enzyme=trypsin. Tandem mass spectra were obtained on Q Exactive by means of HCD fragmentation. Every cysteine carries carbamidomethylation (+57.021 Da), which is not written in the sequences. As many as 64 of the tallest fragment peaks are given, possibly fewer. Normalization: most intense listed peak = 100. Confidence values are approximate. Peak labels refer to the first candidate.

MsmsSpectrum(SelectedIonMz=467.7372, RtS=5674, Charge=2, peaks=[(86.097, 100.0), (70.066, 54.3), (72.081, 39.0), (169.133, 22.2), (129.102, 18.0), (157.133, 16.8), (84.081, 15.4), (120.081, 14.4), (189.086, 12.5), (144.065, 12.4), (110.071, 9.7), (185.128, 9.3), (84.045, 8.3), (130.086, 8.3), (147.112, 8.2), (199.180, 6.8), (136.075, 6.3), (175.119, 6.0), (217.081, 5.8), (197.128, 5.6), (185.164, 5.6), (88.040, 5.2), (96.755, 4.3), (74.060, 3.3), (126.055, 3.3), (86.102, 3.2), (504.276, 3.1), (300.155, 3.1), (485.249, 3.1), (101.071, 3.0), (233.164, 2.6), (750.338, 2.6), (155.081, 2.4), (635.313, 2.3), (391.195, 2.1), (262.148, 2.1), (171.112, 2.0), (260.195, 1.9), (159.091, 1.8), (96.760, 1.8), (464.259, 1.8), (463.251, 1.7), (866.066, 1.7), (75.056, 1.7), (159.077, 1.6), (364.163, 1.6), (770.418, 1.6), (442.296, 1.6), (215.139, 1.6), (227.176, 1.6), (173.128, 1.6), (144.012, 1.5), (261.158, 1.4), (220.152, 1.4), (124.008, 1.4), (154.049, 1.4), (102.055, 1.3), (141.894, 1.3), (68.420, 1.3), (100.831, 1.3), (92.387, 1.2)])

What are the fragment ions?
Imm-E-H2O 84.045; Imm-L/I 86.097; Imm-D 88.040; Imm-E 102.055; a2 157.133; y1 175.119; b2 185.128; y2 262.148; b3 300.155; y3 391.195; y4 504.276; y5 635.313; y6 750.338

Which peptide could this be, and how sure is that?
#1 LADMIESR, very high, 99%